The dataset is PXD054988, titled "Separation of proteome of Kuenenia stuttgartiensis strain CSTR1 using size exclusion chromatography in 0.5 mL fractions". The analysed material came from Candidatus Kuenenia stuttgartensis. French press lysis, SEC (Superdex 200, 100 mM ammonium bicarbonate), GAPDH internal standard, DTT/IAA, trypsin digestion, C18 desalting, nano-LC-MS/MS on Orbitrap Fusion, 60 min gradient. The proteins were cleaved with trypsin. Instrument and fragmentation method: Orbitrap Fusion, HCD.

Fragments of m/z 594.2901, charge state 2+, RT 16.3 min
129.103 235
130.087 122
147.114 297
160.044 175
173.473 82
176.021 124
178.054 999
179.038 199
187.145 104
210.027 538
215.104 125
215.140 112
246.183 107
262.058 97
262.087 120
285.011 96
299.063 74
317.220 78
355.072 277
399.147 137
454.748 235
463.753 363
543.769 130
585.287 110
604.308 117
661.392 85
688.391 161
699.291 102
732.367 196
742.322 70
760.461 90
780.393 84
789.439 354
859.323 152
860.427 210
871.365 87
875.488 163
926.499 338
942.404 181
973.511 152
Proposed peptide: TC(cam)HTLEEAVK
Est. probability: 0.99
Other candidates: none
Mods: carbamidomethylation on C2
Chemical formula: C49H82N14O18S
Monoisotopic mass: 1186.5652 Da
Precursor mass error: +0.4 ppm
Explained intensity: 42%
Backbone bonds with an ion: 8 of 9
Residues whose order the peaks leave open: L5-E6
Ion assignments: y1-H2O+ (129.103), y1-NH3+ (130.087), y1+ (147.114), y2+ (246.183), b2+ (262.087), y3+ (317.220), b3+ (399.147), y8-H2O++ (454.748), y8++ (463.753), y9++ (543.769), precursor-H2O++ (585.287), y6+ (688.391), b6+ (742.322), y7+ (789.439), b7+ (871.365), y8+ (926.499), b8+ (942.404)